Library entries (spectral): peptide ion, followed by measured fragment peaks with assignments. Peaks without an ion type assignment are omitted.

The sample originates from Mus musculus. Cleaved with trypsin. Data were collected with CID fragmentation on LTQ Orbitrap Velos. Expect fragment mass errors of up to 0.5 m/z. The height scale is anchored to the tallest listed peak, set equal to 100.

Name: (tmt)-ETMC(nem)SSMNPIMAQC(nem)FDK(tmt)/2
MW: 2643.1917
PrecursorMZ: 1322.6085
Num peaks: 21
819.1 12 b4
866.4 30 y4
906.4 17 b5
975.5 17 b6-H2O
977.4 19 y5-NH3
993.4 19 b6
994.4 24 y5
1065.4 56 y6
1124.4 27 b7
1196.4 60 y7
1197.5 43 y7 iso1
1238.4 100 b8
1239.4 24 b8 iso1
1406.6 81 y9
1407.6 24 y9 iso1
1448.6 48 b10
1449.6 28 b10 iso1
1520.6 32 y10
1579.7 30 b11
1580.6 12 b11 iso1
1650.7 18 b12
Match confidence: firm, 99%

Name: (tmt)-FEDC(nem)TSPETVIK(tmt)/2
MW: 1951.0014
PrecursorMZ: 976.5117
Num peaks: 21
376.3 30 y1
489.4 21 y2
506.3 16 b2
621.3 70 b3
622.3 15 b3 iso1
689.5 18 y4
915.6 48 y6
950.4 21 b5
967.6 26 p-H2O 2+
1002.6 19 y7
1019.4 13 b6-H2O
1037.4 42 b6
1103.6 16 y8
1263.5 24 b8
1331.6 100 y9
1332.6 30 y9 iso1
1445.6 14 b10-H2O
1446.7 24 y10
1463.6 21 b10
1575.7 13 y11
1576.7 34 b11
Match confidence: firm, 99%

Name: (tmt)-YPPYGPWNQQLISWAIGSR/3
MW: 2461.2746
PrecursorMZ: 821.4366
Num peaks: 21
319.2 16 y3
393.2 21 b1
432.4 10 y4
503.2 15 y5
667.0 18 b9 2+
689.4 12 y6
731.1 25 b10 2+
750.4 11 b4
776.4 35 y7
777.5 13 y7 iso1
787.7 100 b11 2+
843.9 16 b12 2+
887.6 13 b13 2+
889.5 32 y8
890.4 11 y8 iso1
971.8 44 b14-H2O 2+
1002.4 13 y9
1016.3 66 b15 2+
1073.0 60 b16 2+
1101.6 13 b17 2+
1130.7 10 y10
Match confidence: firm, 99%

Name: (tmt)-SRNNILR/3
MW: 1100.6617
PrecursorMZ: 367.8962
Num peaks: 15
158.2 10 y1-NH3
175.2 40 y1
237.2 21 b2 2+
288.3 67 y2
294.3 13 b3 2+
351.2 56 b4 2+
362.1 50 p-H2O 3+
393.7 51 y6 2+
401.3 23 y3
407.7 65 b5 2+
464.3 95 b6 2+
473.5 100 b2
498.3 10 y4-NH3
515.4 14 y4
629.4 11 y5
Match confidence: firm, 99%